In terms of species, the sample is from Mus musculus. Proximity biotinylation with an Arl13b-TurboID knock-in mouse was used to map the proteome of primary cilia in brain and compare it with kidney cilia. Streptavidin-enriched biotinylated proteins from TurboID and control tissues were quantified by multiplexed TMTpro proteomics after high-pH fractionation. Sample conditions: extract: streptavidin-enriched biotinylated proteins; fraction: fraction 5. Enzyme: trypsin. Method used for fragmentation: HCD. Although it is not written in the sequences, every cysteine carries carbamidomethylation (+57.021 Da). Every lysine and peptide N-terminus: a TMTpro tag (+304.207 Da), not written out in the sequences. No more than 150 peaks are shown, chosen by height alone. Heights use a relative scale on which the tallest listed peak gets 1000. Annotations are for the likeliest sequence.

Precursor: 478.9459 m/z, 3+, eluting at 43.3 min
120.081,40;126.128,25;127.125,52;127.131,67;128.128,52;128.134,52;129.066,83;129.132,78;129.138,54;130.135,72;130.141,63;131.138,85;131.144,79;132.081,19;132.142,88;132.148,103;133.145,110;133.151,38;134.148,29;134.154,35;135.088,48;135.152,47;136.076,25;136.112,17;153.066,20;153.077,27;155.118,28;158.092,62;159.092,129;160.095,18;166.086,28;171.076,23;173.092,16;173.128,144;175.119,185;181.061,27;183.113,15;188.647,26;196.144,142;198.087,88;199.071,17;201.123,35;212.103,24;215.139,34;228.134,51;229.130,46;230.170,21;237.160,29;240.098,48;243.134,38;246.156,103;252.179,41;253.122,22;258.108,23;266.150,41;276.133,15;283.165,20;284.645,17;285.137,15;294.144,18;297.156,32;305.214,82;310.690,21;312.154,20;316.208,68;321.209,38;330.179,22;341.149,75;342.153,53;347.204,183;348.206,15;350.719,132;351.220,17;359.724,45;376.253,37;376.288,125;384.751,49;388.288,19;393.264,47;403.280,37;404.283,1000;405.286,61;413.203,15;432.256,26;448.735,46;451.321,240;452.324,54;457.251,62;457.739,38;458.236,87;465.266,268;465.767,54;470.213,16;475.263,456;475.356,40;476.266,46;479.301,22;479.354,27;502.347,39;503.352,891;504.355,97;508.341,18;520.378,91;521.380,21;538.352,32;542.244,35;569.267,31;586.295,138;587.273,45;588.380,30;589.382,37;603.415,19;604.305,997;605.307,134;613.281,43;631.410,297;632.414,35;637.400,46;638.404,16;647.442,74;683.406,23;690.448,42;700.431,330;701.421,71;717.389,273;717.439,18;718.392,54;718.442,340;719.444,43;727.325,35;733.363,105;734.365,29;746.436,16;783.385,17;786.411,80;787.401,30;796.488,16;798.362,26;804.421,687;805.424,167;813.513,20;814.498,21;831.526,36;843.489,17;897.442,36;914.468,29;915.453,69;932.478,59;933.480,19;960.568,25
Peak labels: 175.119 y1 +R; 246.156 y2 +A; 347.204 y3 +T; 475.263 y4 +Q; 604.305 y5 +E; 717.389 y6 +L; 804.421 y7 +S; 932.478 y8 +Q; 404.283 b1 +V; 503.352 b2 +V; 631.410 b3 +Q; 718.442 b4 +S; 831.526 b5 +L; 960.568 b6 +E; 158.092 y1-NH3; 229.130 y2-NH3; 330.179 y3-NH3; 457.251 y4-H2O; 458.236 y4-NH3; 586.295 y5-H2O; 587.273 y5-NH3; 294.144 y5-NH3++; 786.411 y7-H2O; 787.401 y7-NH3; 914.468 y8-H2O; 915.453 y8-NH3; 457.739 y8-H2O++; 700.431 b4-H2O; 701.421 b4-NH3; 813.513 b5-H2O; 814.498 b5-NH3; 376.288 a1; 475.356 a2; 603.415 a3; 690.448 a4; 173.092 internal TA; 173.128 internal SL-CO; 183.113 internal SL-H2O; 201.123 internal SL; 215.139 internal LE-CO; 228.134 internal VQ; 240.098 internal EQ-H2O; 243.134 internal LE; 258.108 internal EQ; 305.214 intact tag; 126.128 reporter; 127.125 reporter; 127.131 reporter; 128.128 reporter; 128.134 reporter; 129.132 reporter; 129.138 reporter; 130.135 reporter; 130.141 reporter; 131.138 reporter; 131.144 reporter; 132.142 reporter; 132.148 reporter; 133.145 reporter; 133.151 reporter; 134.148 reporter; 134.154 reporter; 135.152 reporter; 348.206 y3 isotope; 405.286 b1 isotope; 476.266 y4 isotope; 504.355 b2 isotope; 605.307 y5 isotope; 632.414 b3 isotope; 718.392 y6 isotope; 719.444 b4 isotope; 805.424 y7 isotope; 933.480 y8 isotope
Assignment: VVQSLEQTAR
Confidence: 99%
Other candidates: nothing close
Mods: only the fixed ones; Monoisotopic mass: 1433.8163 Da; Mass error: -0.3 ppm; Matched intensity: 73%; Protein: Translin (Tsn, Q62348)